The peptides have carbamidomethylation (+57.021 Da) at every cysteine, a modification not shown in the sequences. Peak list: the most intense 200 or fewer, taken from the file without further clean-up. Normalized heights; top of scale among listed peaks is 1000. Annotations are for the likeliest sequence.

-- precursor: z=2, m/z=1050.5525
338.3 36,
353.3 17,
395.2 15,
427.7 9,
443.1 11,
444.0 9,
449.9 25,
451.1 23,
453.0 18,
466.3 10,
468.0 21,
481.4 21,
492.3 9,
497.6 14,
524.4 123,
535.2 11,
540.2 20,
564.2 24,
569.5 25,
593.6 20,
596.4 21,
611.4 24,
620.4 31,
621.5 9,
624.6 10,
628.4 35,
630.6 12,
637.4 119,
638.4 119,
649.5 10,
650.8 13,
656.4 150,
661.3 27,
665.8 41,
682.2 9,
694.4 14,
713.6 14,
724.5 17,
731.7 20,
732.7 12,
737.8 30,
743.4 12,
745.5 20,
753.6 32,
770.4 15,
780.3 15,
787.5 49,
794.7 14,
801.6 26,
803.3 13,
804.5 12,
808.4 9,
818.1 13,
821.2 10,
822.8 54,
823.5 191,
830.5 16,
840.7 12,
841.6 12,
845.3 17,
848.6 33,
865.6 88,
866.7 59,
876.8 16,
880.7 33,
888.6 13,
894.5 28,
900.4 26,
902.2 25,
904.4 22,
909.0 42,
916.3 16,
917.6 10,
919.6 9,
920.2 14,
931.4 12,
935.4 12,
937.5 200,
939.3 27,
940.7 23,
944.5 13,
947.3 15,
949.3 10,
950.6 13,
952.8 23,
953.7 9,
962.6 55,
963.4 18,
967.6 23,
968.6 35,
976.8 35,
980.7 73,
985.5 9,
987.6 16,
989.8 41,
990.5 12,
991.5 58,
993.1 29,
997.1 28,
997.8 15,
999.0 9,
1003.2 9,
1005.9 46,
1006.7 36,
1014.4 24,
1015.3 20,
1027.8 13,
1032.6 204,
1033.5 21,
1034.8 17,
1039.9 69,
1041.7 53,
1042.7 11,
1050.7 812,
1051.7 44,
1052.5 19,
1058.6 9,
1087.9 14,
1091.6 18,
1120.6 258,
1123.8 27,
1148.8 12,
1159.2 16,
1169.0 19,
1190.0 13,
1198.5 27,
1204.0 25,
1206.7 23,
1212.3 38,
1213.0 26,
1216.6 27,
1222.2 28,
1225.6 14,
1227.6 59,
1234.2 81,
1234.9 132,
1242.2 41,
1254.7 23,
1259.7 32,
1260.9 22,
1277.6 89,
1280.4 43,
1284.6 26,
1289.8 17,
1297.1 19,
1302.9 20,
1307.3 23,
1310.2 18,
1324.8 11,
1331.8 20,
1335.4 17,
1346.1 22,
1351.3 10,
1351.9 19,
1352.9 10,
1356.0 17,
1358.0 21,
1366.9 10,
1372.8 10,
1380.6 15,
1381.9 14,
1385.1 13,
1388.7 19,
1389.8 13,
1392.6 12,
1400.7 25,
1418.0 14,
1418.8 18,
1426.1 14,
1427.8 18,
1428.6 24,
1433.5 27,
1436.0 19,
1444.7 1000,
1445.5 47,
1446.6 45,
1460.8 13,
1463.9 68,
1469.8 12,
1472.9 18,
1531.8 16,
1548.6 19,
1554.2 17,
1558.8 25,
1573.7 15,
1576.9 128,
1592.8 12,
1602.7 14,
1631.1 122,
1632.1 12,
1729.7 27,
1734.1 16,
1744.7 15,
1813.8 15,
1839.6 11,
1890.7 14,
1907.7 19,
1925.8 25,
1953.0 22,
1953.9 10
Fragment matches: y2 338.3 | y3 524.4 | y4-17 620.4 | y4-17 M+1 621.5 | a7 628.4 | y4 637.4 | b7-18 638.4 | b7 656.4 | b8 753.6 | y12^2 787.5 | y5 823.5 | b9-18 848.6 | y14^2 865.6 | y6 894.5 | y15^2 909.0 | y16^2 937.5 | b10-18 962.6 | b10-18 M+1 963.4 | b10 980.7 | y8 1120.6 | b12 1206.7 | y9-18 1216.6 | y9 1234.9 | b13-18 1259.7 | b13-18 M+1 1260.9 | b13 1277.6 | y11 1444.7 | y11 M+1 1445.5 | b14 1463.9 | b15-18 1558.8 | b15 1576.9 | y13 1631.1 | y13 M+1 1632.1
Candidate peptides:
* LLGSVGEPINPEAWIWYR, probability 0.99
Mods: none
Chemical formula: C100H146N24O26
Calculated mass: 2099.0840 Da
Precursor error: +3.1 ppm
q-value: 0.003
Neutral mass: 2099.090 Da

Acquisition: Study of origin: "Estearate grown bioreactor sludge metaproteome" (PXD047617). Conditions of this sample: organism: bioreactor sludge metagenome; material: anaerobic bioreactor sludge; extract: SDS-PAGE gel fraction, trypsin digest; method: nanoLC-MS/MS, LTQ-Orbitrap. Protein cleavage by trypsin. Fragmentation technique: CID. Fragment masses are of low resolution, good to about 0.5 m/z.